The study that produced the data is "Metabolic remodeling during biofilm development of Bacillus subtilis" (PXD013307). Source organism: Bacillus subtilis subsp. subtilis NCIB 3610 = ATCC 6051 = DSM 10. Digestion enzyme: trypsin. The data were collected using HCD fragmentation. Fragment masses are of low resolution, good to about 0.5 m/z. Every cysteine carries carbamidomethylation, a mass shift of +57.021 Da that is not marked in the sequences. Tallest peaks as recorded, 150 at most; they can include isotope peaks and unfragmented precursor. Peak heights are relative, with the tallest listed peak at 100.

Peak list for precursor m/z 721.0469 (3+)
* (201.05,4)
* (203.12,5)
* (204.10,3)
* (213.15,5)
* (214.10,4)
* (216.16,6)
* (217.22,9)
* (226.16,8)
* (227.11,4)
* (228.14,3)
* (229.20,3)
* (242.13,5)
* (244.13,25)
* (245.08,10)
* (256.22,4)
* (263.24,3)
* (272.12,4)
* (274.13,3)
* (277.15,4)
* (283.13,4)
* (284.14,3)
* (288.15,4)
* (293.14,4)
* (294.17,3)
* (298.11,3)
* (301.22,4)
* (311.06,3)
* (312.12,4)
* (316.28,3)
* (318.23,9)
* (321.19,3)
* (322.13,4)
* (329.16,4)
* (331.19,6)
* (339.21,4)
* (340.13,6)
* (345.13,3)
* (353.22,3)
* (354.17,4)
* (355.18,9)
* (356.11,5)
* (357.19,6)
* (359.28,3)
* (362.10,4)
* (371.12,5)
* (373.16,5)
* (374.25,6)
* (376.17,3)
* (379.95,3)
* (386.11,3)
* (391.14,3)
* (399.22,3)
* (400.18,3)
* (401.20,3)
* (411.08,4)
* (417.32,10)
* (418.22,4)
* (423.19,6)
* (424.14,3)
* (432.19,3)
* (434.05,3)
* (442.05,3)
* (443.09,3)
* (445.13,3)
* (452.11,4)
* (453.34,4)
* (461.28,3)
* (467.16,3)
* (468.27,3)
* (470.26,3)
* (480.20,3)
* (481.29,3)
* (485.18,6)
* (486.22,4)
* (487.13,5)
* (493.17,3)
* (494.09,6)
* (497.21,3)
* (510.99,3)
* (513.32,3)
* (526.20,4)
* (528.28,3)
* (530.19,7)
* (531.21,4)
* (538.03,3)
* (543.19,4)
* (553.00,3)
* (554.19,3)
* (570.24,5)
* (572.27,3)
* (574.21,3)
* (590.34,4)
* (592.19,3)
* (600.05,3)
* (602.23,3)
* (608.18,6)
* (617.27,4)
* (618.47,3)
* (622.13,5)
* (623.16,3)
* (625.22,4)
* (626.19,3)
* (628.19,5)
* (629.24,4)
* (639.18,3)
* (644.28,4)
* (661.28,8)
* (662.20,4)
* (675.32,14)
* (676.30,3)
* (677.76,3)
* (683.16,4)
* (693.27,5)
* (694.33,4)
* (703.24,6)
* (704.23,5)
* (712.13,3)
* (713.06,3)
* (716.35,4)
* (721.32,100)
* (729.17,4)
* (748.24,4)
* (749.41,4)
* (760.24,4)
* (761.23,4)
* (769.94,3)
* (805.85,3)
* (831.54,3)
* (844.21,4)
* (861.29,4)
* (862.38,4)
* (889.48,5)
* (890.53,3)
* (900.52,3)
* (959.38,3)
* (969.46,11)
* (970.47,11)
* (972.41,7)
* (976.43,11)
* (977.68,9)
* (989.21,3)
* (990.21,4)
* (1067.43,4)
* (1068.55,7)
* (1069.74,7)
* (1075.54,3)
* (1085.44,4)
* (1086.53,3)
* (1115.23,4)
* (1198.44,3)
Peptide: VNSALSALSDQVSEVMIVNGK
Match confidence: almost certain
Other contenders: none in contention
Mods: none
Elemental formula: C91H157N25O33S
Calculated monoisotopic mass: 2160.1096 Da
Precursor mass error: +4.3 ppm
Intensity explained: 13%
Protein: Acetylglutamate kinase (argB, P68729)
Protein positions: 216-236
Taxon: Bacillus subtilis
Order taken from the database: V1-L5, A7-L8, S9-D10, E14-V15, G20-K21
Fragment ions:
* 204.10 = y2
* 318.23 = y3
* 400.18 = y4-NH3
* 417.32 = y4
* 418.22 = y4+i
* 467.16 = b5-H2O
* 485.18 = b5
* 530.19 = y5
* 554.19 = b6-H2O
* 572.27 = b6
* 602.23 = y11^2
* 625.22 = b7-H2O
* 661.28 = y6
* 662.20 = y6+i
* 703.24 = y13^2
* 889.48 = y8
* 890.53 = y8+i
* 976.43 = y9
* 1075.54 = y10